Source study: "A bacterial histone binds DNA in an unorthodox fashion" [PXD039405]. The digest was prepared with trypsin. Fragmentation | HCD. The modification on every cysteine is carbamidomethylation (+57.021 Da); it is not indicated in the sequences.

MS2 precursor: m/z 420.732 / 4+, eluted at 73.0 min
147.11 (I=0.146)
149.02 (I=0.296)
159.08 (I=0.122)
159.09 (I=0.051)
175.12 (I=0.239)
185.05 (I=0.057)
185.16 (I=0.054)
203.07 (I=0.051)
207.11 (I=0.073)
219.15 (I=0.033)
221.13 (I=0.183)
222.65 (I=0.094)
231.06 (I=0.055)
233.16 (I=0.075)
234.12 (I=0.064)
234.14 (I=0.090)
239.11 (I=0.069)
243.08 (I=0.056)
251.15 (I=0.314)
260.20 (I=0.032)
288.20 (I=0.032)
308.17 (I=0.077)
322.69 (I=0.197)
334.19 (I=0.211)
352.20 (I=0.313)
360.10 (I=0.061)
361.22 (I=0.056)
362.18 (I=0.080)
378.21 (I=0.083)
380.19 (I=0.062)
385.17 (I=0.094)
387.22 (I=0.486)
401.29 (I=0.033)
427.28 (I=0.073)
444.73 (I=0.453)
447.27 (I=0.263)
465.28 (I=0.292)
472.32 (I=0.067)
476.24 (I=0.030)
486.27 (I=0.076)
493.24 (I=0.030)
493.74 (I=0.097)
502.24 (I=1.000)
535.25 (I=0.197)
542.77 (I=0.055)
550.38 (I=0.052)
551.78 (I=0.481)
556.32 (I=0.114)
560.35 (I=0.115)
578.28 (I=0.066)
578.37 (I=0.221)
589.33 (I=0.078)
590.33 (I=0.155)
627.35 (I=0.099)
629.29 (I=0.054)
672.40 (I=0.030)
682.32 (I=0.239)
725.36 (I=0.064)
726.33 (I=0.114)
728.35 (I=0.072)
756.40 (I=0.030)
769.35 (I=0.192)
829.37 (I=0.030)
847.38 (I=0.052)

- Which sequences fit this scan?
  {"LHTLIVDDEAELRR": "99%"}

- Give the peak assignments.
  175.12 [y1] | 222.65 [y3++] | 322.69 [y5++] | 387.22 [y6++] | 444.73 [y7++] | 502.24 [y8++] | 551.78 [y9++] | 251.15 [b2] | 352.20 [b3] | 465.28 [b4] | 578.37 [b5] | 427.28 [y3-NH3] | 556.32 [y4-NH3] | 627.35 [y5-NH3] | 756.40 [y6-NH3] | 378.21 [y6-H2O++] | 493.24 [y8-H2O++] | 542.77 [y9-H2O++] | 334.19 [b3-H2O] | 447.27 [b4-H2O] | 560.35 [b5-H2O] | 203.07 [internal DD-CO] | 231.06 [internal DD] | 239.11 [internal HT] | 360.10 [internal DDE]

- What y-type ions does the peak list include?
  y1, y3, y5, y6, y7, y8 and y9.

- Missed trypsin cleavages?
  1, on the C-terminal side of R13.